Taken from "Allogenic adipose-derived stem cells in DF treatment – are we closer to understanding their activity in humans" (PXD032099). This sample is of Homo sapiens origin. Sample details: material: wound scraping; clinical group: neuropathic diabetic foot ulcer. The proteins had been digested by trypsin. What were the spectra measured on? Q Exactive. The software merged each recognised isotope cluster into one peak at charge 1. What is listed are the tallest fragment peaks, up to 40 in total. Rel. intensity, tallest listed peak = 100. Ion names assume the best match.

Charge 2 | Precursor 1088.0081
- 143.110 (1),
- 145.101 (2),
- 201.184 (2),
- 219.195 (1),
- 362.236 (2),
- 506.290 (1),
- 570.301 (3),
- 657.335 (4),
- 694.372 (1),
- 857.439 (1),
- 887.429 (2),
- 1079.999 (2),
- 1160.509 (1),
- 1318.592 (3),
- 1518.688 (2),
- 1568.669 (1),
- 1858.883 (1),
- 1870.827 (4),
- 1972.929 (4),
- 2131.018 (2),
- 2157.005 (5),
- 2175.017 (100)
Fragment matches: [(570.301, "y5"), (657.335, "y6"), (887.429, "y8"), (1160.509, "y11"), (1318.592, "y13"), (1568.669, "y15"), (362.236, "b1"), (506.290, "b3"), (694.372, "b5"), (857.439, "b6"), (1518.688, "b13"), (1858.883, "b16"), (1972.929, "b17"), (2175.017, "parent")]
Top hit: [iTRAQ8plex]-GGSTSYGTGSETESPRNPS
Confidence: 99%
Lower-ranked matches: none close
Modifications: an iTRAQ 8-plex tag on the N-terminus
Calculated monoisotopic mass: 2174.0030 Da
Precursor error: -0.6 ppm
Cleavages seen: 11 of 18
Precursor neutral mass: 2174.002 Da
Termini: one end was not made by the enzyme